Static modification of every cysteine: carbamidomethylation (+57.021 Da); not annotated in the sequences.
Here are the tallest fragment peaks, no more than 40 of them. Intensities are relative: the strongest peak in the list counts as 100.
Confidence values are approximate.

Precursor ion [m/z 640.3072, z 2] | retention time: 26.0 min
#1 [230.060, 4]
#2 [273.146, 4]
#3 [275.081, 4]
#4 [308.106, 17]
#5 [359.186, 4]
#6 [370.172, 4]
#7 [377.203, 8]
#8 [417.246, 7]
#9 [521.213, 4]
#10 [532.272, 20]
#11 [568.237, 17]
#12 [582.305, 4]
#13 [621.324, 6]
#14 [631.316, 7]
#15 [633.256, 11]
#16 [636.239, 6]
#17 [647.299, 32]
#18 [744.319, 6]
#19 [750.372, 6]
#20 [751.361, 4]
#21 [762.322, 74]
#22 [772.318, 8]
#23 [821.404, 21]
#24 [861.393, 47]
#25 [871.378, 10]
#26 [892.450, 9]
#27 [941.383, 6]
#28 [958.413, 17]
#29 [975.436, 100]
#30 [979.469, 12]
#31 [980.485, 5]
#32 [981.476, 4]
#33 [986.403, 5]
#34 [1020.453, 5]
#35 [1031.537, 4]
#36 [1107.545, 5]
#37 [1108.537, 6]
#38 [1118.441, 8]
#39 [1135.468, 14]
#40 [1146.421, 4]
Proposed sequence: ATGASAAEMIETK (0.99)
Chemical formula: C52H90N14O21S
Precursor mass error: -9.9 ppm
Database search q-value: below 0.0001
Interpreted peaks: y3-H2O (359.186) | b5-H2O (370.172) | y3 (377.203) | y5 (621.324) | p-H2O²⁺ (631.316) | y6 (750.372) | b9-H2O (772.318) | y7 (821.404) | y8 (892.450) | y9 (979.469) | y11 (1107.545)

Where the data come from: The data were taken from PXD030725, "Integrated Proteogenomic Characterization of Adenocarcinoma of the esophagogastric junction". In terms of species, the sample is from Homo sapiens. Recorded for this sample: material: esophagogastric junction tissue. Digestion: trypsin. For these measurements the instrument was autoflex.